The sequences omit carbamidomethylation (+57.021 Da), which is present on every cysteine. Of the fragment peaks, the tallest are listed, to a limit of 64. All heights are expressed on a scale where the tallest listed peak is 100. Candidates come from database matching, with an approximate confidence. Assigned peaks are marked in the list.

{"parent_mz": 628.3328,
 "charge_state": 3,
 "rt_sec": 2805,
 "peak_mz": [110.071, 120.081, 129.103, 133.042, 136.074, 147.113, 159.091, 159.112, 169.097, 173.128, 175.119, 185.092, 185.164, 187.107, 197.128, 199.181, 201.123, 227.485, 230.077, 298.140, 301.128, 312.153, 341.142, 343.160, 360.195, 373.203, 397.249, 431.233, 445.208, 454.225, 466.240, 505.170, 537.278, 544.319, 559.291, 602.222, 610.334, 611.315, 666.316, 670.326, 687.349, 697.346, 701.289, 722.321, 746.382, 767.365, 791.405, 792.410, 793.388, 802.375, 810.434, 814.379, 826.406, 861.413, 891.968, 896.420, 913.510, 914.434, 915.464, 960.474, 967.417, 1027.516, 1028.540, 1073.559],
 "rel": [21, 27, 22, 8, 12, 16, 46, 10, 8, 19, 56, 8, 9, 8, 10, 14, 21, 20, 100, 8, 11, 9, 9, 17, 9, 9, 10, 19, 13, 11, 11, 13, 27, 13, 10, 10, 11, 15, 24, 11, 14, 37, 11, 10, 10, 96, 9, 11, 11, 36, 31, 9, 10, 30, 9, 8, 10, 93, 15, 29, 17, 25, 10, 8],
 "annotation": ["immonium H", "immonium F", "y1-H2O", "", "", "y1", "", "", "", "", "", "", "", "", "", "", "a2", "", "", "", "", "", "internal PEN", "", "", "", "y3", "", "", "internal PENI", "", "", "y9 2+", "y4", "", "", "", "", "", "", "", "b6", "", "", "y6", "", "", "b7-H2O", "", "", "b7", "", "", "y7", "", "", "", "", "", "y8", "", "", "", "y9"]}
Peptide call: DLKPENILVDSDFHIK
Assignment confidence: 0.99
PTMs: none | Elemental formula: C85H135N21O27 | Precursor mass error: -3.7 ppm | Intensity explained: 27% | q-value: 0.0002 | Protein match: Receptor-interacting serine/threonine-protein kinase 1 (RIPK1, A0AAF6DMH7) | Position in protein: 138-153 | Observed mass: 1881.977 Da

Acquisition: The sample was obtained from Bos taurus. The sample: strain: Holstein; material: rumen epithelium. Protein cleavage by trypsin. Instrument: Q Exactive HF, HCD.